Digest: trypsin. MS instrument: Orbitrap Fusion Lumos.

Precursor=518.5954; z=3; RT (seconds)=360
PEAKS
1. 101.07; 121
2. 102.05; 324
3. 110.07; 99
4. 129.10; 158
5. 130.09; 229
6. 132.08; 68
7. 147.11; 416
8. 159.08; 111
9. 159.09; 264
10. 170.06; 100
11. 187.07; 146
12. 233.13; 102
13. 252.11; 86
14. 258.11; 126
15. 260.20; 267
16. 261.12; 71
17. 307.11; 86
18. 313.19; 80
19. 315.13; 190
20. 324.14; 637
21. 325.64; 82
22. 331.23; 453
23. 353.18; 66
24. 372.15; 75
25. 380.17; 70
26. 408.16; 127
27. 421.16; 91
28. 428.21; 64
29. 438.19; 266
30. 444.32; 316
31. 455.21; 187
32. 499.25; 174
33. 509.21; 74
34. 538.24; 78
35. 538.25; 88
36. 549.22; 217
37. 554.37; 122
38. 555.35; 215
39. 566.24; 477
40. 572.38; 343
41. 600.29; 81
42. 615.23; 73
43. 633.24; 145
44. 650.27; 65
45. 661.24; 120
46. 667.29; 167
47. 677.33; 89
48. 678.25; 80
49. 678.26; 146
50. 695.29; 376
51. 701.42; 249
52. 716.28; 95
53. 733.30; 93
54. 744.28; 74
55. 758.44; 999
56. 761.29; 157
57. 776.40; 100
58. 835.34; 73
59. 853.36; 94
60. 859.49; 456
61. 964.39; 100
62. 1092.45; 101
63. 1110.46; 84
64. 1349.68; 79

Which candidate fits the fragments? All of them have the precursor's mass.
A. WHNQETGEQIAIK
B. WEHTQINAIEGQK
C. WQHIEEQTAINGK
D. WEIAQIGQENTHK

Best fit: A

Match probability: 0.99
Ions assigned:
m/z 101.07: immonium Q
m/z 102.05: immonium E
m/z 110.07: immonium H
m/z 129.10: y1-H2O
m/z 130.09: y1-NH3
m/z 147.11: y1
m/z 159.08: TG internal
m/z 159.09: immonium W
m/z 187.07: GE internal
m/z 252.11: HN internal
m/z 258.11: QE internal
m/z 260.20: y2
m/z 313.19: QIA internal
m/z 315.13: GEQ internal
m/z 324.14: b2
m/z 331.23: y3
m/z 372.15: NQE internal
m/z 380.17: HNQ internal
m/z 421.16: b3-NH3
m/z 428.21: GEQI internal
m/z 438.19: b3
m/z 444.32: y4
m/z 509.21: HNQE internal
m/z 538.25: a4
m/z 549.22: b4-NH3
m/z 555.35: y5-NH3
m/z 566.24: b4
m/z 572.38: y5
m/z 667.29: a5
m/z 678.26: b5-NH3
m/z 695.29: b5
m/z 701.42: y6
m/z 758.44: y7
m/z 835.34: b7-H2O
m/z 853.36: b7
m/z 859.49: y8
m/z 964.39: b8-H2O
m/z 1092.45: b9-H2O
m/z 1110.46: b9
m/z 1349.68: y12-H2O